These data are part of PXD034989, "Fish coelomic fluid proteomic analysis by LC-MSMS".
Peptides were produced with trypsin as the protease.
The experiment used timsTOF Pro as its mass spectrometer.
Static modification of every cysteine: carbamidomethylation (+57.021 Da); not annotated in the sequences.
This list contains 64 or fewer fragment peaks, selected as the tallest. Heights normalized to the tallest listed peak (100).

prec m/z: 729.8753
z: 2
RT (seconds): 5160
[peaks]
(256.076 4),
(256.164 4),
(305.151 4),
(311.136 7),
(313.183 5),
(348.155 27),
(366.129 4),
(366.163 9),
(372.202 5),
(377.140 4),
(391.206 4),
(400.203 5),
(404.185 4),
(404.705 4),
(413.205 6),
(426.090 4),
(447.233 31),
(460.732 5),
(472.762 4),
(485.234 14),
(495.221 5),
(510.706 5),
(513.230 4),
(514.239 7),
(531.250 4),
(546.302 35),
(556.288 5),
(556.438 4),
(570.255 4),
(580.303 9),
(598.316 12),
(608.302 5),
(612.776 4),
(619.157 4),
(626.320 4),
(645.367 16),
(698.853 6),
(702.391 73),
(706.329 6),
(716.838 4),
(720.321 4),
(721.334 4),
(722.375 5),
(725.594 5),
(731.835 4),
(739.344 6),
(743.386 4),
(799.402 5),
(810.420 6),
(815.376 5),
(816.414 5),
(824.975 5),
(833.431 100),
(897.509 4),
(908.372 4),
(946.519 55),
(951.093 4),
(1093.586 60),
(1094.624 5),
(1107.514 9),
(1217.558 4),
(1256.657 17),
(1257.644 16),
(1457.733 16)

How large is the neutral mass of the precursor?
Applying (m/z − 1.00728) × 2 yields 1457.736 Da.

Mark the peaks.
y4 = 447.233, y5 +V = 546.302, y6 +V = 645.367, y7 +G = 702.391, y8 +M = 833.431, y9 +L = 946.519, y10 +F = 1093.586, y11 +Y = 1256.657, b3 +TTY = 366.163, b4 +F = 513.230, b5 +L = 626.320, y3-H2O = 372.202, y8-NH3 = 816.414, b3-H2O = 348.155, b4-H2O = 495.221, b5-H2O = 608.302, b6-H2O = 739.344, a4 = 485.234, int(GVV) = 256.164, int(YF) = 311.136, int(GVVG) = 313.183

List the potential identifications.
TTYFLMGVVGWGK
Assignment confidence: 99%
Could also be: none

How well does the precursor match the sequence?
Calculation gives m/z 729.8761, hence an error of -1.1 ppm.

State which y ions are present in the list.
y4, y5, y6, y7, y8, y9, y10 and y11.